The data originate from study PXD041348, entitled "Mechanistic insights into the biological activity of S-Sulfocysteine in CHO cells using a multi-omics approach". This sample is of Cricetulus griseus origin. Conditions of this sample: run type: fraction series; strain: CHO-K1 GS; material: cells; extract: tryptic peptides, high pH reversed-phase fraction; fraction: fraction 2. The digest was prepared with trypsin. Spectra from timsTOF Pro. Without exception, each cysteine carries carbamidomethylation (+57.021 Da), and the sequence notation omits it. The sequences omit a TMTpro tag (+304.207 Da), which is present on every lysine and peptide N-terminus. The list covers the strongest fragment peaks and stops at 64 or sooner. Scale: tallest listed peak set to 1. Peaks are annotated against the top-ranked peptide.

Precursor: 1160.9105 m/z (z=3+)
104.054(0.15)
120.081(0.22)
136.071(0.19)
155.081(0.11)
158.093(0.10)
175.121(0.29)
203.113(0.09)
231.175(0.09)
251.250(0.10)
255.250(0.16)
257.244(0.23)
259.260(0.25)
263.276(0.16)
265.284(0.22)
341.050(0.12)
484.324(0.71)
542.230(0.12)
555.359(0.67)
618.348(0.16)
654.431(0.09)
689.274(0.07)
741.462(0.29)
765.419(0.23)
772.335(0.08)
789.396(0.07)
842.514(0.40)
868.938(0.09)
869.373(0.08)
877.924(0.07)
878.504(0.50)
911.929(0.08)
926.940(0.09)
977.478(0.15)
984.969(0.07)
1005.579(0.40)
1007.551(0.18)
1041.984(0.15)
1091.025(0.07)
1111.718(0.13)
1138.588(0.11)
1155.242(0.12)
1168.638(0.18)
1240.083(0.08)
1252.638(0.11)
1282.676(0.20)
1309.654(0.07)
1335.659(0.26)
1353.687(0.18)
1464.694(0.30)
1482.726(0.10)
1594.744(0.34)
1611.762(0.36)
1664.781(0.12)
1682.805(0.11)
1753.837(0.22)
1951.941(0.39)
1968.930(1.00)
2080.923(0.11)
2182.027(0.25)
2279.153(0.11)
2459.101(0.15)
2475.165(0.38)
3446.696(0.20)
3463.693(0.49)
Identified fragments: Imm-M (104.054); Imm-F (120.081); y1-NH3 (158.093); y1 (175.121); y4 (484.324); y5 (555.359); b3 (618.348); y6 (654.431); y7 (741.462); b4 (765.419); y8 (842.514); b5 (878.504); y9 (1005.579); b6 (1007.551); b7 (1138.588); p-NH3+++ (1155.242); y10 (1168.638); b8 (1252.638); y11 (1282.676); b9-H2O (1335.659); b9 (1353.687); b10-H2O (1464.694); b10 (1482.726); b11-NH3 (1594.744); b11 (1611.762); b12-H2O (1664.781); b12 (1682.805); b13 (1753.837); b15 (1968.930); b17-NH3 (2182.027); b19-NH3 (2459.101)
Sequence: NQAFIEMNTEEAANTMVNYYTSVAPVLR
P(correct): 99%
Modifications: only the fixed ones
Molecular formula: C146[13C]7H239N37[15N]2O49S2
Calculated mass: 3479.7026 Da
Precursor mass error: +2.0 ppm
Bonds covered: 21 of 27
Neutral mass: 3479.710 Da
Residues the ladder does not order: N1-A3, N14-T15, M16-V17, P25-L27